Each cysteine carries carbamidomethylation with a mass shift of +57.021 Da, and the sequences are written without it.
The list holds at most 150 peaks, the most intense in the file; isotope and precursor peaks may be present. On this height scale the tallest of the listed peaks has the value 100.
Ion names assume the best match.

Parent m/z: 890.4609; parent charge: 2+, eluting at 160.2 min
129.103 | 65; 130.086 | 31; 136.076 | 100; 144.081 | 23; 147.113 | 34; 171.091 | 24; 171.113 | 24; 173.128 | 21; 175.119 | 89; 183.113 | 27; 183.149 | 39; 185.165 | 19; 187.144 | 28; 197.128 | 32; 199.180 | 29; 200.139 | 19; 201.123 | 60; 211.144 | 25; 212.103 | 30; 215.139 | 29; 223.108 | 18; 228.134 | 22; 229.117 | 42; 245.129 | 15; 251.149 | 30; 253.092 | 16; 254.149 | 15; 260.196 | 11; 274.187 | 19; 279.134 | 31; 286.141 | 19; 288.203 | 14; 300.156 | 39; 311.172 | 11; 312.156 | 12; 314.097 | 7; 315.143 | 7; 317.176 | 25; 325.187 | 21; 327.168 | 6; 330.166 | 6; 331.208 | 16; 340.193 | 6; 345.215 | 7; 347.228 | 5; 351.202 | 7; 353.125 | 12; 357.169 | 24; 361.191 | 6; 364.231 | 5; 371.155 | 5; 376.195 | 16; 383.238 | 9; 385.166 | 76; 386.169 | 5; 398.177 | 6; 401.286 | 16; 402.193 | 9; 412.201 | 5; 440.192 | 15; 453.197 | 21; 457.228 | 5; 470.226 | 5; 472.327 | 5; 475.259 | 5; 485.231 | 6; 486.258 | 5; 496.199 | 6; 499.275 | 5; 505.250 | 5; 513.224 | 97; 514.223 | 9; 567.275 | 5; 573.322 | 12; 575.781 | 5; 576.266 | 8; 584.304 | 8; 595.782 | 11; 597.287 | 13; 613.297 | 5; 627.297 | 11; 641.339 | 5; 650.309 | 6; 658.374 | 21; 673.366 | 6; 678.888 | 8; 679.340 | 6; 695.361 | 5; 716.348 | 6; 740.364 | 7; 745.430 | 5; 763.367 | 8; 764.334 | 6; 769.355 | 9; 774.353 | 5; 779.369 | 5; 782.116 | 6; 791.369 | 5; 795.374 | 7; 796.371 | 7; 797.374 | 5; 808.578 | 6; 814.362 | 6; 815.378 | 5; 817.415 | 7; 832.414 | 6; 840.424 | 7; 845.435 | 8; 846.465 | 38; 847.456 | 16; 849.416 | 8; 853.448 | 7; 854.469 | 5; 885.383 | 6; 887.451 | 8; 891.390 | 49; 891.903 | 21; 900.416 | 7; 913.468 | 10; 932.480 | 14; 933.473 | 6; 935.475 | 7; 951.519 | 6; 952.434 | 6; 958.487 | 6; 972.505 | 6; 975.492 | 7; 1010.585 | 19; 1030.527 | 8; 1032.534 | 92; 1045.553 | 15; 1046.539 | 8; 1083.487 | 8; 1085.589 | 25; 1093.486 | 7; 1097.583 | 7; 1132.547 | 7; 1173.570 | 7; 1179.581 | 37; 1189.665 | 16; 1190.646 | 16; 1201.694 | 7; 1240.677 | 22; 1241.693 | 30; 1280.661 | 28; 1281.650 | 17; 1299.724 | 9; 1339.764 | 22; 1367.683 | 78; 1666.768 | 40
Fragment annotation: y1 +R 175.119; y2 +L 288.203; y4 +LA 472.327; y8 846.465; y10 +GE 1032.534; y13 +STF 1367.683; b3 +ADL 300.156; y9-NH3 958.487
Peptide call: ADLLSTFGETSGELALR
Certainty: very high
Alternative assignments: none in contention
Modified residues: none
Formula: C77H126N20O28
Calculated mass: 1778.9050 Da
Mass error: +1.2 ppm
Share of listed intensity explained: 14%
Order not shown by the fragments: A1-L3, S5-F7, G8-E9, T10-E13, L14-A15

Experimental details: This sample is of Schistosoma mansoni origin. Sample details: material: male head; time: adult, 45 days after mouse infection; sex: male. The sample was digested using trypsin.